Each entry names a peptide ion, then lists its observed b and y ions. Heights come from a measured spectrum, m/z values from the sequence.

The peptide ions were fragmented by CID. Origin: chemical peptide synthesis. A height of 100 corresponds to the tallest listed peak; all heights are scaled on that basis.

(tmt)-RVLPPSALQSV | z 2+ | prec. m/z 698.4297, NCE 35
  m/z 333.177 intensité 1 "y3+"
  m/z 386.271 intensité 3 "b1+"
  m/z 396.768 intensité 1 "b5++"
  m/z 440.284 intensité 3 "b6++"
  m/z 475.803 intensité 11 "b7++"
  m/z 485.340 intensité 4 "b2+"
  m/z 532.345 intensité 21 "b8++"
  m/z 596.374 intensité 100 "b9++"
  m/z 598.424 intensité 45 "b3+"
  m/z 639.890 intensité 48 "b10++"
  m/z 798.436 intensité 44 "y8+"
  m/z 879.561 intensité 3 "b6+"
  m/z 911.520 intensité 1 "y9+"
  m/z 950.598 intensité 10 "b7+"
  m/z 1063.682 intensité 18 "b8+"
  m/z 1191.741 intensité 3 "b9+"

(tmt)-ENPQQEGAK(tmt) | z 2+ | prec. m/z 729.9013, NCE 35
  m/z 317.192 intensité 2 "y4++"
  m/z 359.213 intensité 45 "b1+"
  m/z 376.276 intensité 33 "y1+"
  m/z 445.251 intensité 17 "y6++"
  m/z 447.313 intensité 8 "y2+"
  m/z 473.256 intensité 80 "b2+"
  m/z 493.777 intensité 14 "y7++"
  m/z 504.334 intensité 83 "y3+"
  m/z 550.799 intensité 19 "y8++"
  m/z 570.308 intensité 21 "b3+"
  m/z 633.377 intensité 47 "y4+"
  m/z 698.367 intensité 95 "b4+"
  m/z 761.435 intensité 22 "y5+"
  m/z 826.426 intensité 25 "b5+"
  m/z 889.494 intensité 13 "y6+"
  m/z 955.468 intensité 43 "b6+"
  m/z 986.547 intensité 100 "y7+"
  m/z 1012.490 intensité 4 "b7+"
  m/z 1083.527 intensité 19 "b8+"
  m/z 1100.590 intensité 39 "y8+"

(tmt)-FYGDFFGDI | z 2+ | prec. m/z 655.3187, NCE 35
  m/z 247.129 intensité 10 "y2+"
  m/z 304.150 intensité 15 "y3+"
  m/z 377.239 intensité 62 "b1+"
  m/z 451.219 intensité 40 "y4+"
  m/z 540.302 intensité 29 "b2+"
  m/z 597.323 intensité 15 "b3+"
  m/z 598.287 intensité 92 "y5+"
  m/z 712.350 intensité 17 "b4+"
  m/z 713.314 intensité 8 "y6+"
  m/z 770.336 intensité 4 "y7+"
  m/z 859.419 intensité 100 "b5+"
  m/z 933.399 intensité 58 "y8+"
  m/z 1006.487 intensité 54 "b6+"
  m/z 1063.509 intensité 21 "b7+"
  m/z 1178.536 intensité 69 "b8+"

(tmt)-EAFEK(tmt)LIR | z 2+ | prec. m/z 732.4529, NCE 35
  m/z 288.203 intensité 5 "y2+"
  m/z 359.213 intensité 43 "b1+"
  m/z 379.776 intensité 16 "y4++"
  m/z 401.287 intensité 5 "y3+"
  m/z 430.250 intensité 25 "b2+"
  m/z 444.297 intensité 2 "y5++"
  m/z 517.832 intensité 11 "y6++"
  m/z 532.313 intensité 34 "b5++"
  m/z 553.350 intensité 98 "y7++"
  m/z 577.318 intensité 23 "b3+"
  m/z 588.855 intensité 93 "b6++"
  m/z 645.397 intensité 95 "b7++"
  m/z 706.361 intensité 95 "b4+"
  m/z 758.545 intensité 100 "y4+"
  m/z 887.588 intensité 23 "y5+"
  m/z 1034.656 intensité 30 "y6+"
  m/z 1063.619 intensité 16 "b5+"
  m/z 1105.693 intensité 61 "y7+"
  m/z 1176.703 intensité 32 "b6+"
  m/z 1289.787 intensité 66 "b7+"

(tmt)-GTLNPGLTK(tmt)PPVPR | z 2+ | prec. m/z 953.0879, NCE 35
  m/z 287.192 intensité 3 "b1+"
  m/z 388.239 intensité 16 "b2+"
  m/z 468.293 intensité 3 "y4+"
  m/z 501.323 intensité 18 "b3+"
  m/z 565.346 intensité 43 "y5+"
  m/z 597.382 intensité 2 "y9++"
  m/z 615.366 intensité 83 "b4+"
  m/z 645.908 intensité 11 "y10++"
  m/z 670.919 intensité 7 "b9++"
  m/z 702.930 intensité 7 "y11++"
  m/z 712.419 intensité 5 "b5+"
  m/z 719.445 intensité 1 "b10++"
  m/z 759.472 intensité 4 "y12++"
  m/z 767.971 intensité 1 "b11++"
  m/z 769.441 intensité 9 "b6+"
  m/z 809.996 intensité 4 "y13++"
  m/z 817.506 intensité 28 "b12++"
  m/z 866.032 intensité 4 "b13++"
  m/z 882.525 intensité 13 "b7+"
  m/z 922.604 intensité 32 "y6+"
  m/z 983.572 intensité 5 "b8+"
  m/z 1023.651 intensité 22 "y7+"
  m/z 1136.735 intensité 11 "y8+"
  m/z 1193.757 intensité 15 "y9+"
  m/z 1290.810 intensité 100 "y10+"
  m/z 1340.830 intensité 26 "b9+"
  m/z 1404.852 intensité 26 "y11+"
  m/z 1517.937 intensité 7 "y12+"
  m/z 1618.984 intensité 2 "y13+"
  m/z 1634.004 intensité 5 "b12+"
  m/z 1731.057 intensité 3 "b13+"

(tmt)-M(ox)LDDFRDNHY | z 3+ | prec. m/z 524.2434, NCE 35
  m/z 182.081 intensité 2 "y1+"
  m/z 426.193 intensité 100 "y6++"
  m/z 433.183 intensité 7 "y3+"
  m/z 483.707 intensité 12 "y7++"
  m/z 512.260 intensité 4 "b6++"
  m/z 541.220 intensité 2 "y8++"
  m/z 569.774 intensité 8 "b7++"
  m/z 605.317 intensité 5 "b3+"
  m/z 626.795 intensité 5 "b8++"
  m/z 695.325 intensité 17 "b9++"
  m/z 704.311 intensité 3 "y5+"
  m/z 720.344 intensité 37 "b4+"

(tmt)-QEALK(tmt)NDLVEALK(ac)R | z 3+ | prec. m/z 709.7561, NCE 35
  m/z 345.224 intensité 2 "y2+"
  m/z 358.229 intensité 6 "b1+"
  m/z 458.309 intensité 2 "y3+"
  m/z 487.271 intensité 13 "b2+"
  m/z 493.287 intensité 1 "y8++"
  m/z 514.829 intensité 14 "b5++"
  m/z 529.346 intensité 22 "y4+"
  m/z 558.308 intensité 8 "b3+"
  m/z 571.850 intensité 7 "b6++"
  m/z 629.364 intensité 100 "b7++"
  m/z 658.388 intensité 12 "y5+"
  m/z 671.393 intensité 7 "b4+"
  m/z 685.906 intensité 15 "b8++"
  m/z 728.938 intensité 8 "y10++"
  m/z 735.440 intensité 13 "b9++"
  m/z 757.457 intensité 10 "y6+"
  m/z 785.480 intensité 9 "y11++"
  m/z 799.961 intensité 29 "b10++"
  m/z 820.998 intensité 16 "y12++"
  m/z 835.480 intensité 21 "b11++"
  m/z 870.541 intensité 57 "y7+"
  m/z 885.520 intensité 21 "y13++"
  m/z 892.022 intensité 13 "b12++"
  m/z 977.075 intensité 23 "b13++"
  m/z 985.568 intensité 97 "y8+"
  m/z 1028.651 intensité 2 "b5+"
  m/z 1099.611 intensité 8 "y9+"

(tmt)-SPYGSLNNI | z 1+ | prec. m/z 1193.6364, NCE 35
  m/z 473.272 intensité 1 "y4+"
  m/z 577.318 intensité 16 "b3+"
  m/z 617.325 intensité 2 "y6+"
  m/z 634.340 intensité 13 "b4+"
  m/z 721.372 intensité 33 "b5+"
  m/z 780.389 intensité 2 "y7+"
  m/z 834.456 intensité 34 "b6+"
  m/z 877.441 intensité 100 "y8+"
  m/z 948.499 intensité 50 "b7+"
  m/z 1062.542 intensité 63 "b8+"

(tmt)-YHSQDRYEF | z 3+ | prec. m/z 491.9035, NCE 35
  m/z 166.086 intensité 24 "y1+"
  m/z 265.650 intensité 39 "b2++"
  m/z 295.129 intensité 11 "y2+"
  m/z 309.166 intensité 39 "b3++"
  m/z 365.164 intensité 15 "y5++"
  m/z 373.195 intensité 17 "b4++"
  m/z 393.234 intensité 33 "b1+"
  m/z 458.192 intensité 4 "y3+"
  m/z 472.709 intensité 13 "y7++"
  m/z 508.759 intensité 11 "b6++"
  m/z 530.292 intensité 72 "b2+"
  m/z 541.239 intensité 2 "y8++"
  m/z 590.291 intensité 9 "b7++"
  m/z 614.293 intensité 15 "y4+"
  m/z 617.324 intensité 7 "b3+"
  m/z 654.812 intensité 100 "b8++"
  m/z 729.320 intensité 43 "y5+"
  m/z 857.379 intensité 17 "y6+"
  m/z 860.410 intensité 2 "b5+"
  m/z 944.411 intensité 17 "y7+"

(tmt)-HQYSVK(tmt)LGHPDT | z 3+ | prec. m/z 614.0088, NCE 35
  m/z 235.092 intensité 1 "y2+"
  m/z 248.147 intensité 2 "b2++"
  m/z 332.145 intensité 14 "y3+"
  m/z 367.229 intensité 2 "b1+"
  m/z 469.204 intensité 1 "y4+"
  m/z 495.288 intensité 2 "b2+"
  m/z 498.787 intensité 1 "y7++"
  m/z 526.226 intensité 3 "y5+"
  m/z 548.322 intensité 2 "y8++"
  m/z 591.838 intensité 8 "y9++"
  m/z 601.358 intensité 13 "b6++"
  m/z 639.310 intensité 2 "y6+"
  m/z 658.351 intensité 14 "b3+"
  m/z 673.369 intensité 1 "y10++"
  m/z 686.411 intensité 31 "b8++"
  m/z 737.399 intensité 1 "y11++"
  m/z 745.383 intensité 1 "b4+"
  m/z 754.941 intensité 100 "b9++"
  m/z 844.451 intensité 2 "b5+"

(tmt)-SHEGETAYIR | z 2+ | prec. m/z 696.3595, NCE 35
  m/z 288.203 intensité 8 "y2+"
  m/z 312.179 intensité 2 "y5++"
  m/z 317.202 intensité 22 "b1+"
  m/z 376.701 intensité 2 "y6++"
  m/z 385.188 intensité 10 "b5++"
  m/z 435.711 intensité 35 "b6++"
  m/z 451.266 intensité 12 "y3+"
  m/z 454.261 intensité 40 "b2+"
  m/z 469.733 intensité 5 "y8++"
  m/z 471.230 intensité 62 "b7++"
  m/z 522.303 intensité 10 "y4+"
  m/z 538.262 intensité 18 "y9++"
  m/z 552.762 intensité 58 "b8++"
  m/z 583.304 intensité 77 "b3+"
  m/z 609.304 intensité 8 "b9++"
  m/z 623.351 intensité 95 "y5+"
  m/z 640.325 intensité 5 "b4+"
  m/z 752.394 intensité 12 "y6+"
  m/z 769.368 intensité 70 "b5+"
  m/z 809.415 intensité 100 "y7+"
  m/z 870.415 intensité 8 "b6+"
  m/z 938.458 intensité 35 "y8+"
  m/z 941.453 intensité 38 "b7+"
  m/z 1075.517 intensité 62 "y9+"
  m/z 1104.516 intensité 45 "b8+"
  m/z 1217.600 intensité 98 "b9+"